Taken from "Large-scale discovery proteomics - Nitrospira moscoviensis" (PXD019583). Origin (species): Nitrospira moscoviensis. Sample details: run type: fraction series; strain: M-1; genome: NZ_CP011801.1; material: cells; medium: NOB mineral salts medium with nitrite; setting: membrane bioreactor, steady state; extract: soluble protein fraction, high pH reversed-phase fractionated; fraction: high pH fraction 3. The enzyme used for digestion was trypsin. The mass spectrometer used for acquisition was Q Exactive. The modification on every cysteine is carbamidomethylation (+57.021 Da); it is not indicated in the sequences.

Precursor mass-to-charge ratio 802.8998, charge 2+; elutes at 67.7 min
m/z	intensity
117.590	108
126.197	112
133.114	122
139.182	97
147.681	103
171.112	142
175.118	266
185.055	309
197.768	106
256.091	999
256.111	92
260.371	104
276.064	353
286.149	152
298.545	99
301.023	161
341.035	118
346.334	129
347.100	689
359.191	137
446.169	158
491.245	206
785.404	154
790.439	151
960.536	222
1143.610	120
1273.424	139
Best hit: DCAVAQGLSLVDQTK
Probability correct: 90%
Mods: only the fixed ones
Elemental formula: C66H113N19O25S
Precursor mass error: -1.6 ppm
Cleavages seen: 5 of 14
Protein's organism: Nitrospira moscoviensis
Order taken from the database: D1-C2, A5-Q6, G7-V11, D12-K15
Peak labels:
  347.10 b3
  276.06 b2
  960.54 y9
  491.25 y4
  446.17 b4
  359.19 y3-NH3